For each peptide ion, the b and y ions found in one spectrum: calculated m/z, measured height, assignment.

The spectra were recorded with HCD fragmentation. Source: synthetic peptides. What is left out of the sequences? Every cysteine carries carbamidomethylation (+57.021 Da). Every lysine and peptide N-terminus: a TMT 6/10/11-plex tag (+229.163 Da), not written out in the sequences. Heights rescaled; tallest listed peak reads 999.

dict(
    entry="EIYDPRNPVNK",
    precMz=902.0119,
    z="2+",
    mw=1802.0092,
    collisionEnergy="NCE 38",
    peak_list=[(527.322, 999, "y7²⁺"), (750.387, 380, "b4"), (1053.637, 340, "y7"), (359.213, 110, "b1"), (686.440, 100, "y4"), (472.297, 60, "b2"), (376.276, 50, "y1"), (800.483, 50, "y5"), (490.319, 40, "y2"), (635.360, 30, "b3"), (722.909, 10, "y10²⁺")]
)

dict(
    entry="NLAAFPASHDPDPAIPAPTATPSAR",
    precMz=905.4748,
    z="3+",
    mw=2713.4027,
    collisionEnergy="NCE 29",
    peak_list=[(968.516, 999, "y10"), (1249.690, 599, "y13"), (627.327, 559, "b10²⁺"), (746.440, 450, "b5"), (733.367, 360, "b12²⁺"), (1461.770, 280, "y15"), (599.371, 240, "b4"), (817.412, 220, "b14²⁺"), (1001.562, 140, "b8"), (1253.648, 140, "b10"), (873.954, 130, "b15²⁺"), (914.530, 120, "b7"), (800.426, 110, "y8"), (528.334, 100, "b3"), (1081.600, 80, "y11"), (457.297, 60, "b2"), (569.814, 60, "b9²⁺"), (344.213, 40, "b1"), (430.241, 40, "y4"), (781.894, 40, "b13²⁺"), (871.463, 40, "y9"), (1465.727, 30, "b12"), (1576.797, 30, "y16"), (175.119, 20, "y1"), (400.717, 20, "y8²⁺"), (675.854, 20, "b11²⁺"), (703.373, 20, "y7"), (843.493, 20, "b6"), (1138.621, 20, "b9"), (1152.637, 20, "y12"), (1364.717, 20, "y14"), (484.762, 10, "y10²⁺"), (531.289, 10, "y5"), (602.326, 10, "y6"), (857.431, 10, "y17²⁺"), (984.992, 10, "y20²⁺")]
)

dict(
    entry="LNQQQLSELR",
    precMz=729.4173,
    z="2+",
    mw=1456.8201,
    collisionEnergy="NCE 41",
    peak_list=[(175.119, 999, "y1"), (288.203, 949, "y2"), (343.254, 490, "b1"), (457.297, 490, "b2"), (713.414, 480, "b4"), (585.356, 440, "b3"), (841.473, 430, "b5"), (1115.580, 230, "y9"), (504.278, 150, "y4"), (617.362, 110, "y5"), (745.420, 110, "y6"), (954.557, 100, "b6"), (873.479, 90, "y7"), (1041.589, 90, "b7"), (417.246, 80, "y3"), (1001.537, 80, "y8"), (1170.632, 50, "b8")]
)

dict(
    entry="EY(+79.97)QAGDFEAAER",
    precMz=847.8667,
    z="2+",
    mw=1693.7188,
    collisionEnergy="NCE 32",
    peak_list=[(722.347, 999, "y6"), (973.387, 819, "b6"), (175.119, 639, "y1"), (446.236, 549, "y4"), (359.213, 320, "b1"), (801.338, 240, "b4"), (1249.498, 210, "b8"), (730.301, 200, "b3"), (894.395, 180, "y8"), (602.242, 160, "b2"), (1520.614, 160, "b11"), (375.199, 140, "y3"), (965.432, 140, "y9"), (1320.535, 120, "b9"), (1336.521, 120, "y11"), (304.162, 100, "y2"), (858.360, 100, "b5"), (575.278, 90, "y5"), (1120.455, 90, "b7"), (837.374, 70, "y7"), (1093.491, 70, "y10"), (1391.572, 70, "b10"), (419.190, 10, "y7²⁺")]
)

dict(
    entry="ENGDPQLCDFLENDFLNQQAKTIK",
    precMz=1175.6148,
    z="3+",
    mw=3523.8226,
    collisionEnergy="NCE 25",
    peak_list=[(645.304, 999, "b4"), (1440.770, 549, "y20²⁺"), (825.011, 210, "y10²⁺"), (1134.144, 210, "y15²⁺"), (376.276, 170, "y1"), (1258.557, 150, "b9"), (590.407, 80, "y3"), (694.935, 50, "y8²⁺"), (939.546, 50, "y12²⁺"), (1018.703, 50, "y5"), (1575.284, 50, "b23²⁺"), (870.415, 40, "b6"), (1271.672, 40, "y17²⁺"), (1274.820, 40, "y7"), (1388.863, 40, "y8"), (1468.219, 40, "b21²⁺"), (359.213, 30, "b1"), (489.360, 30, "y2"), (637.913, 30, "y7²⁺"), (983.500, 30, "b7"), (1060.609, 30, "y14²⁺"), (1191.657, 30, "y16²⁺"), (1876.822, 30, "b14"), (473.256, 20, "b2"), (474.336, 20, "y4²⁺"), (509.855, 20, "y5²⁺"), (573.884, 20, "y6²⁺"), (751.477, 20, "y9²⁺"), (882.525, 20, "y11²⁺"), (1004.067, 20, "y13²⁺"), (1146.761, 20, "y6")]
)

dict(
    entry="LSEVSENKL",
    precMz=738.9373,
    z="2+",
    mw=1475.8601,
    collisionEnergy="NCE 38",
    peak_list=[(559.329, 999, "b3"), (1134.620, 879, "y8"), (343.254, 869, "b1"), (819.477, 739, "y5"), (603.403, 619, "y3"), (658.397, 579, "b4"), (673.390, 490, "b8²⁺"), (918.546, 420, "y6"), (874.472, 390, "b6"), (745.429, 300, "b5"), (430.286, 290, "b2"), (489.360, 250, "y2"), (988.515, 230, "b7"), (732.445, 210, "y4"), (1047.588, 170, "y7")]
)

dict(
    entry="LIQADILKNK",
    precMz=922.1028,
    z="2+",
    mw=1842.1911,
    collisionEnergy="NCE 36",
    peak_list=[(343.254, 999, "b1"), (770.461, 829, "b5"), (456.338, 679, "b2"), (1073.745, 569, "y5"), (584.397, 500, "b3"), (1259.809, 400, "y7"), (1387.867, 390, "y8"), (537.376, 380, "y5²⁺"), (847.577, 370, "y3"), (1500.951, 370, "y9"), (960.661, 330, "y4"), (1188.772, 320, "y6"), (490.319, 290, "y2"), (376.276, 280, "y1"), (883.545, 280, "b6"), (750.979, 240, "y9²⁺"), (996.629, 240, "b7"), (655.434, 220, "b4"), (1353.887, 140, "b8"), (677.447, 110, "b8²⁺"), (734.469, 110, "b9²⁺"), (694.437, 100, "y8²⁺"), (1467.930, 90, "b9"), (630.408, 60, "y7²⁺"), (594.889, 30, "y6²⁺")]
)

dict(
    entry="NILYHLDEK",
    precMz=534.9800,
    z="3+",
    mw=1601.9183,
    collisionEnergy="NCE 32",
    peak_list=[(733.445, 999, "b4"), (620.345, 539, "y3"), (435.748, 460, "y5²⁺"), (570.381, 280, "b3"), (505.318, 210, "y2"), (376.276, 120, "y1"), (457.297, 110, "b2"), (549.811, 110, "b7²⁺"), (870.503, 90, "b5"), (492.297, 70, "b6²⁺"), (614.332, 40, "b8²⁺"), (344.213, 30, "b1"), (517.279, 30, "y6²⁺"), (367.218, 20, "y4²⁺"), (1033.552, 20, "y6"), (630.363, 10, "y8²⁺"), (983.588, 10, "b6")]
)

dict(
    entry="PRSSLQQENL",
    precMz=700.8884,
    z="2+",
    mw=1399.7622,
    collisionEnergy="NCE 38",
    peak_list=[(578.320, 999, "b8²⁺"), (513.798, 849, "b7²⁺"), (635.341, 659, "b9²⁺"), (449.769, 500, "b6²⁺"), (898.531, 380, "b6"), (246.145, 180, "y2"), (770.472, 160, "b5"), (1155.632, 140, "b8"), (1026.589, 130, "b7"), (657.388, 80, "b4"), (132.102, 70, "y1"), (385.740, 70, "b5²⁺"), (503.246, 30, "y4"), (1269.675, 30, "b9")]
)

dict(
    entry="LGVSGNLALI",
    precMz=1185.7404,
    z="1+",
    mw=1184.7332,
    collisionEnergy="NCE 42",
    peak_list=[(400.276, 999, "b2"), (757.441, 639, "b6"), (343.254, 539, "b1"), (499.344, 400, "b3"), (586.376, 250, "b4"), (643.398, 220, "b5"), (870.525, 140, "b7"), (941.562, 50, "b8")]
)

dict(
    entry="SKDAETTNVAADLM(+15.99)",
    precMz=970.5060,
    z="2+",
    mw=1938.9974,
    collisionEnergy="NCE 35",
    peak_list=[(653.356, 999, "b8²⁺"), (831.441, 689, "b12²⁺"), (702.890, 609, "b9²⁺"), (738.409, 450, "b10²⁺"), (166.053, 360, "y1"), (1305.705, 220, "b8"), (279.137, 210, "y2"), (596.335, 170, "b7²⁺"), (789.487, 160, "b3"), (773.927, 130, "b11²⁺"), (989.567, 110, "b5"), (1404.773, 110, "b9"), (1090.615, 60, "b6"), (1191.662, 50, "b7"), (1475.811, 50, "b10"), (317.202, 30, "b1"), (394.164, 30, "y3"), (465.201, 30, "y4"), (536.238, 30, "y5"), (860.524, 30, "b4"), (1546.848, 30, "b11"), (1661.875, 30, "b12"), (674.460, 20, "b2")]
)